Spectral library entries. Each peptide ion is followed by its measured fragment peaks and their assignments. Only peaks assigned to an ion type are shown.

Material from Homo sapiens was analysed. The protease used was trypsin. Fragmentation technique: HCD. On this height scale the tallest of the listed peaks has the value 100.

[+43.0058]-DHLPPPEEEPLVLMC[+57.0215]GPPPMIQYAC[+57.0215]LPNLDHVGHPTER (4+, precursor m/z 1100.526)
1715.841;19% (y15),
1644.791;15% (y14),
1509.759;13% (b13),
1502.216;14% (y26^2),
1484.770;16% (y13),
1396.674;28% (b12),
1380.141;37% (y24^2),
1371.672;65% (y12),
1353.671;15% (y12-18),
1300.127;61% (y23^2),
1297.606;61% (b11),
1271.619;84% (y22^2),
1263.109;13% (y22-17^2),
1223.091;63% (y21^2),
1174.564;31% (y20^2),
1087.467;100% (b9),
1047.501;19% (y9),
958.431;16% (b8),
932.470;66% (y8),
848.416;48% (y22^3 M+1),
848.083;27% (y22^3),
815.731;43% (y21^3),
795.415;26% (y7),
698.839;35% (b12^2),
696.342;45% (y6),
686.342;14% (y12^2),
679.293;62% (internal PPPEEE),
649.307;32% (b11^2),
592.764;58% (b10^2),
582.242;22% (internal PPEEE),
550.249;28% (internal PPPEE),
544.239;36% (b9^2),
506.236;15% (b4),
502.262;58% (y4),
479.719;24% (b8^2),
421.209;23% (internal PPPE),
409.183;60% (b3),
349.101;11% (internal MC[+57.0215]G),
315.113;14% (internal C[+57.0215]GP),
310.214;23% (internal PLV),
296.099;60% (b2),
259.093;16% (internal EE),
211.145;28% (internal LP),
183.149;32% (internal LP-28),
175.120;21% (y1),
155.082;11% (internal GP),
133.043;14% (immonium C(cam)),
127.087;13% (internal GP-28)
Chance of being right: 99%

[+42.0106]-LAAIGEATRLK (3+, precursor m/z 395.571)
887.528;9% (y8),
774.447;91% (y7),
756.438;12% (y7-18),
717.429;12% (y6),
588.382;29% (y5),
517.346;19% (y4),
515.306;17% (y10^2),
479.787;16% (y9^2),
468.288;4% (b5),
444.269;20% (y8^2),
387.728;21% (y7^2),
350.215;5% (y6-18^2),
298.176;23% (b3),
294.696;8% (y5^2),
256.167;5% (internal AAI),
242.151;4% (internal AIG),
227.139;22% (b2),
209.130;5% (b2-18),
199.144;29% (a2),
187.072;6% (internal GE),
185.128;12% (internal AI),
171.114;4% (internal IG),
159.077;3% (internal GE-28),
157.134;39% (internal AI-28),
147.113;7% (y1),
143.082;6% (internal AA),
130.086;4% (y1-17),
129.103;4% (y1-18),
128.107;100% (a1),
115.087;6% (internal AA-28),
102.055;10% (immonium E)
Chance of being right: 99%